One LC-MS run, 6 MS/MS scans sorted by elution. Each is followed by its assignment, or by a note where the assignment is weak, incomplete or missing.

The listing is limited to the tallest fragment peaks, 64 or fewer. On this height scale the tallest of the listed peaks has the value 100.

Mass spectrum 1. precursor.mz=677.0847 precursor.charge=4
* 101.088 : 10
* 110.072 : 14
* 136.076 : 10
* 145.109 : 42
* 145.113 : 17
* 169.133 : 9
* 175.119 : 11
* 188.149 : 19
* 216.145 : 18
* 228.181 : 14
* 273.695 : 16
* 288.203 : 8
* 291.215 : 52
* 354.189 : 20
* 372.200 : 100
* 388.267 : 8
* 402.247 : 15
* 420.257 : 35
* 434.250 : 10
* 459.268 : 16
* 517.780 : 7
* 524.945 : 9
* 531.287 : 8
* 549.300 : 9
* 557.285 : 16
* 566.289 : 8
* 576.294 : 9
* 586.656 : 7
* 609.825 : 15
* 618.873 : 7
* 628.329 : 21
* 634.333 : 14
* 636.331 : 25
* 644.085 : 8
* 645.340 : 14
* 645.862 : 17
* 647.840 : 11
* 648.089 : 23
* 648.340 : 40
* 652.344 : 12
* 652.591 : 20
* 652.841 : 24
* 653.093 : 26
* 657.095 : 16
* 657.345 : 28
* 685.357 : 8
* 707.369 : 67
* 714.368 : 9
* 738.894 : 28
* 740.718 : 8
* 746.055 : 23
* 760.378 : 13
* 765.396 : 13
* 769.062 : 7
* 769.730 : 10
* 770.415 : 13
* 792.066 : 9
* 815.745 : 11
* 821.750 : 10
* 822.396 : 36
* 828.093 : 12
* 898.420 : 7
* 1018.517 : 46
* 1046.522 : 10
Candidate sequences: {"(+144.10)-ASS(+79.97)PSGK(+144.10)MDGEK(+144.10)PVDASEEK(+144.10)": 0.80, "(+144.10)-AS(+79.97)SPSGK(+144.10)MDGEK(+144.10)PVDASEEK(+144.10)": 0.15}
Labelled peaks (best match):
tag ion	145.109
a1	188.149
b1	216.145
y1	291.215
y5++	354.189
b3-H3PO4	372.200
y2-H2O	402.247
y2	420.257
internal GEK(+144.10)	459.268
y3-H2O	531.287
y3	549.300
b9-H3PO4++	566.289
internal GK(+144.10)MD	576.294
y4	636.331
y9++	645.862
p-H3PO4++++	652.591
p-H3PO4++++ M+1	652.841
p-H3PO4++++ M+2	653.093
y5	707.369
y11++	738.894
y17+++	746.055
internal PSGK(+144.10)MD	760.378
y6	822.396
y8	1018.517

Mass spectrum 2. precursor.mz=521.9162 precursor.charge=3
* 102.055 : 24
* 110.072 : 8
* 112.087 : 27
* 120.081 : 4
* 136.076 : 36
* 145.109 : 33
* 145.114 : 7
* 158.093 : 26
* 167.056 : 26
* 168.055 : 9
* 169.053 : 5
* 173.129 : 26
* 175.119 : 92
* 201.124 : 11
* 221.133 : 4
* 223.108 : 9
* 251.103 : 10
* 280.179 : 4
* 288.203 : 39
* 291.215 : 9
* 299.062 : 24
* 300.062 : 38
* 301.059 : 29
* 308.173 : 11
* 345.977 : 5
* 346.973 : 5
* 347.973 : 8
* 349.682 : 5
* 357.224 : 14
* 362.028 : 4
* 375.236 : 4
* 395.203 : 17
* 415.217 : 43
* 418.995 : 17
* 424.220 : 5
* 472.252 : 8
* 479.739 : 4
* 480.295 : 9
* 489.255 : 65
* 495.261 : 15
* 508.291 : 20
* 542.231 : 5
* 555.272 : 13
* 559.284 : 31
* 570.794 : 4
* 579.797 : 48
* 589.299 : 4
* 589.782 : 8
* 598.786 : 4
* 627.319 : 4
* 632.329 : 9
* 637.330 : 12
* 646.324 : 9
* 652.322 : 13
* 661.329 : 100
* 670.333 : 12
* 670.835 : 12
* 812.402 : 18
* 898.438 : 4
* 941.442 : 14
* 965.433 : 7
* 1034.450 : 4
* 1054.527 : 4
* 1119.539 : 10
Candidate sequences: {"(+144.10)-YSLEGGRSDS(+79.97)LR": 0.98}
Calculated monoisotopic mass: 1562.7212 Da
Residues whose order the peaks leave open: G5-D9
Labelled peaks:
imm(E)	102.055
imm(R-NH3)	112.087
imm(Y)	136.076
tag ion	145.109
y1-NH3	158.093
internal SL-CO	173.129
y1	175.119
internal SL	201.124
a1	280.179
y2	288.203
b1	308.173
y3-H3PO4	357.224
b2	395.203
y8-H3PO4++	415.217
y4-H3PO4	472.252
y9-H3PO4++	479.739
a3	480.295
p-H3PO4+++	489.255
b3	508.291
b9++	555.272
y5-H3PO4	559.284
y11-H3PO4++	579.797
b10-H3PO4++	589.782
b4	637.330
b11-H3PO4++	646.324

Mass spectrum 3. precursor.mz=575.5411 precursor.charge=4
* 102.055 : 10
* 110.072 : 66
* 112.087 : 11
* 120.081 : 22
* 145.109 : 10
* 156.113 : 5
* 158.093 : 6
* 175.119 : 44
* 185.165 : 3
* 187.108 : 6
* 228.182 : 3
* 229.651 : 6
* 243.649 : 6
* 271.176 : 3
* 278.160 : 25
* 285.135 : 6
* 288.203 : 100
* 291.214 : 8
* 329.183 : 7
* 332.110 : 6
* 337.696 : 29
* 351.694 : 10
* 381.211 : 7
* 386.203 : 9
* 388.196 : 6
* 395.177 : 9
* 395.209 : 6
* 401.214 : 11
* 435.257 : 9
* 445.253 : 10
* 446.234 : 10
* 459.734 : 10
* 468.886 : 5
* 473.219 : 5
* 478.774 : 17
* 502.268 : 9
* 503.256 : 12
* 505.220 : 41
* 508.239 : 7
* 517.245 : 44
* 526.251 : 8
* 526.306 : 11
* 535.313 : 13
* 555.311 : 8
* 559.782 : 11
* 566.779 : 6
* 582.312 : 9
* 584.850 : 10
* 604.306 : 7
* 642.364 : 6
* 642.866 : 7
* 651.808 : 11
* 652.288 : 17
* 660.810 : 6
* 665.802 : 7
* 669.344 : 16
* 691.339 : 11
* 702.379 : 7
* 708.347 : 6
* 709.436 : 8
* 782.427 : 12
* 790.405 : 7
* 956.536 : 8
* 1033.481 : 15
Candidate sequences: {"(+144.10)-RQGS(+79.97)FSEDVISHK(+144.10)GDLR": 0.98}
Calculated monoisotopic mass: 2298.1361 Da
Residues whose order the peaks leave open: R1-G3, S4-E7, H12-D15
Labelled peaks:
imm(E)	102.055
imm(H)	110.072
imm(R-NH3)	112.087
imm(F)	120.081
tag ion	145.109
y1-NH3	158.093
y1	175.119
b3++	243.649
y2-NH3	271.176
b4-H3PO4++	278.160
y2	288.203
internal SED	332.110
b5-H3PO4++	351.694
y3-NH3	386.203
b6-H3PO4++	395.209
y6++	435.257
internal K(+144.10)GD	445.253
b7-H3PO4++	459.734
y7++	478.774
b8-H3PO4++	517.245
y8-H2O++	526.306
y8++	535.313
b4-H3PO4	555.311
b9-H3PO4++	566.779
internal HK(+144.10)GD	582.312
y9++	584.850
y10++	642.364
y10++ M+1	642.866
b5-H3PO4	702.379
y7	956.536
b8-H3PO4	1033.481

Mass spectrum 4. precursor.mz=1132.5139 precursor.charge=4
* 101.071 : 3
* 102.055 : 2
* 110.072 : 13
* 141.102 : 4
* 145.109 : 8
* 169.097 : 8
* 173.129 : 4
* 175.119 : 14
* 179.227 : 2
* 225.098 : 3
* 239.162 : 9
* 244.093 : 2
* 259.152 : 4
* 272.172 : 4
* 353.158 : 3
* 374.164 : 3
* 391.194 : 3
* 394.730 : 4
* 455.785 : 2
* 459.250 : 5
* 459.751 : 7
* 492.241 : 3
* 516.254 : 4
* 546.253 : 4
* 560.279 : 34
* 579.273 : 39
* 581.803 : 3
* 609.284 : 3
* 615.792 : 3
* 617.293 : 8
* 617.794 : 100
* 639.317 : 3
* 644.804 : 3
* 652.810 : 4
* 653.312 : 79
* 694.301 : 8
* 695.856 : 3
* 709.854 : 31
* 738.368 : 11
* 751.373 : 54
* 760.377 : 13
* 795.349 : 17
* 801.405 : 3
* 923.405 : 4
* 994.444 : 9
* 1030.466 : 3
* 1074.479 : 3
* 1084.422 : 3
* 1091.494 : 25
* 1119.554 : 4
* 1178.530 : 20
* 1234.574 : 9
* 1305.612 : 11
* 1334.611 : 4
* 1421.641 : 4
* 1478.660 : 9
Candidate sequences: {"(+144.10)-NQEK(+144.10)ESDDALTVNEETSEESHQMEGSGVSPAQTDSTSER": 0.99}
Calculated monoisotopic mass: 4525.9990 Da
Residues whose order the peaks leave open: Q2-E3, S6-D7, V12-E24, G27-V28, S37-E38
Labelled peaks:
imm(Q)	101.071
imm(E)	102.055
imm(H)	110.072
internal PA-CO	141.102
tag ion	145.109
internal PA	169.097
y1	175.119
internal SH	225.098
internal NE	244.093
b1	259.152
internal SHQ	353.158
y3-NH3	374.164
y3	391.194
b4++	394.730
b5++	459.250
y4	492.241
b3	516.254
y10++	546.253
b7++	560.279
y5	579.273
b8-NH3++	609.284
b8++	617.794
b9-NH3++	644.804
b9++	653.312
y6	694.301
b10++	709.854
b11-H2O++	751.373
b11++	760.377
y7	795.349
b12-NH3++	801.405
y8	923.405
y9	994.444
y10-NH3	1074.479
y10	1091.494
b7	1119.554
y11	1178.530
b8	1234.574
b9	1305.612
y13	1334.611
y14	1421.641
y15	1478.660

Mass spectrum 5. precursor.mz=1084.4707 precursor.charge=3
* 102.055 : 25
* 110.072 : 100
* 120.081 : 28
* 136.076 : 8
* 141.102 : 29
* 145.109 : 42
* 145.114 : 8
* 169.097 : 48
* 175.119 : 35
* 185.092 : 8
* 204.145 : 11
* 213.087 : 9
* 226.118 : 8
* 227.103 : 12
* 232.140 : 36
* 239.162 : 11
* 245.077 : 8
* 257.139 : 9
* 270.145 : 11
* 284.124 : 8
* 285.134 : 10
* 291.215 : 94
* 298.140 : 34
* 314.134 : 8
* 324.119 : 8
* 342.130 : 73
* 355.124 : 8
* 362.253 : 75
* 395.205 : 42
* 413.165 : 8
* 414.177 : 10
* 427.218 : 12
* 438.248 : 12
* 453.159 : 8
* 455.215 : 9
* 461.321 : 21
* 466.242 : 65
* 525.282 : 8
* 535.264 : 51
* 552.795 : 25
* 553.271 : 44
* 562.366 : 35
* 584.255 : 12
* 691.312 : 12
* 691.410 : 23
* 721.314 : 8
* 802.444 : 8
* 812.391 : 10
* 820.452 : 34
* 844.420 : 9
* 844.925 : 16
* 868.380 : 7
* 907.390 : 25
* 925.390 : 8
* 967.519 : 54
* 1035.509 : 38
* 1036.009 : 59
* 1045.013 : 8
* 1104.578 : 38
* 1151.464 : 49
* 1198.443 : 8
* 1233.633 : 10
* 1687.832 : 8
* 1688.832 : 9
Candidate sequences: {"(+144.10)-SYASS(+79.97)STDEDPAEPEDLEHFEETVAK(+144.10)": 0.55, "(+144.10)-SYASSS(+79.97)TDEDPAEPEDLEHFEETVAK(+144.10)": 0.30, "(+144.10)-SYASSST(+79.97)DEDPAEPEDLEHFEETVAK(+144.10)": 0.10}
Labelled peaks (best match):
imm(E)	102.055
imm(H)	110.072
imm(F)	120.081
imm(Y)	136.076
internal PA-CO	141.102
tag ion	145.109
internal PA	169.097
internal DP-CO	185.092
a1	204.145
internal DP	213.087
internal EP	227.103
b1	232.140
internal DE	245.077
internal HF-CO	257.139
internal DPA	284.124
internal HF	285.134
y1	291.215
internal PAE	298.140
internal EDP-H2O	324.119
internal EDP	342.130
y2	362.253
b2	395.205
internal EDPA	413.165
internal EHF	414.177
a3	438.248
internal PEDL	455.215
y3	461.321
b3	466.242
a4	525.282
b4-H2O	535.264
y8++	552.795
b4	553.271
y4	562.366
internal PEDLE	584.255
y5	691.410
internal PEDLEH	721.314
y6-H2O	802.444
y6	820.452
y13++	844.420
y13++ M+1	844.925
b8-H3PO4	925.390
y7	967.519
y8	1104.578
y9	1233.633
y13	1687.832
y13 M+1	1688.832

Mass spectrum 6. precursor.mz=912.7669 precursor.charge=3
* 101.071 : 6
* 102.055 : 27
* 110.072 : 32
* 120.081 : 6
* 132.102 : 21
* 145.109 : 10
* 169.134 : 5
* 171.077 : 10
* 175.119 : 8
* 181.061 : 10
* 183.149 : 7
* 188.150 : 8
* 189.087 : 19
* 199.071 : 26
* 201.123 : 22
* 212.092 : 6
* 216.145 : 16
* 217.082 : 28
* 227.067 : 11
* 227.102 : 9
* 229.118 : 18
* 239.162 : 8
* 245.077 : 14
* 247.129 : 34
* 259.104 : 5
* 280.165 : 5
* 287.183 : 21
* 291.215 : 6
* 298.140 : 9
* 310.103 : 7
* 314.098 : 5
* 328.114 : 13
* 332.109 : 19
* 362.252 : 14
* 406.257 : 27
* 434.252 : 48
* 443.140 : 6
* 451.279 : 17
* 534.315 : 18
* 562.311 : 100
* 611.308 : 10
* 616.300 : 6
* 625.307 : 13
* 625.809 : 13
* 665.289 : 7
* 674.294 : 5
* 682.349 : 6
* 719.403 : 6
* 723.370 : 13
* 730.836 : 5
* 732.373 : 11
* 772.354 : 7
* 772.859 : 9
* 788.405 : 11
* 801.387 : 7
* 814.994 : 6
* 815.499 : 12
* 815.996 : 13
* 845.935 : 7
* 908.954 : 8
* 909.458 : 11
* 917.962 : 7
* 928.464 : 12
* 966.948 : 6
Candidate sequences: {"(+144.10)-AAFQPEAS(+79.97)PSHLTLNSGLVESEDL": 0.90, "(+144.10)-AAFQPEASPS(+79.97)HLTLNSGLVESEDL": 0.10}
Calculated monoisotopic mass: 2735.2813 Da
Residues whose order the peaks leave open: P5-E6, A7-H11, T13-G17, L18-E22
Labelled peaks (best match):
imm(Q)	101.071
imm(E)	102.055
imm(H)	110.072
imm(F)	120.081
y1	132.102
tag ion	145.109
a1	188.150
internal ES-CO	189.087
internal ES-H2O	199.071
b1	216.145
internal ES	217.082
internal ED-H2O	227.067
internal PE	227.102
y2-H2O	229.118
internal ED	245.077
y2	247.129
internal NSG	259.104
b2	287.183
internal PEA	298.140
internal SED-H2O	314.098
internal SED	332.109
a3	406.257
b3	434.252
a4	534.315
b4	562.311
b11-H3PO4++	625.307
b11-H3PO4++ M+1	625.809
b11-H2O++	665.289
b11++	674.294
b12++	730.836
b13-H3PO4++	732.373
b13-H2O++	772.354
b13-H2O++ M+1	772.859
b6	788.405
b15-H3PO4++	845.935
b17-H3PO4++	917.962
b8-H3PO4	928.464
b17++	966.948

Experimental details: Derived from Mus musculus. The study asks how type I interferon (IFN-α) changes protein phosphorylation in the brain. Primary mouse microglia and astrocytes were treated with IFN-α for 0, 5, 15 and 30 min, and cerebella of transgenic GIFN39 mice with brain-targeted IFN-α production were compared with wild-type mice. Conditions were multiplexed with isobaric labels, and peptides were split into phospho-enriched and non-phosphorylated populations with HILIC fractionation. The sample: material: primary astrocytes; extract: singly phosphorylated peptides; fraction: 2. Enzymatic digestion was performed using trypsin. Instrument = Q Exactive.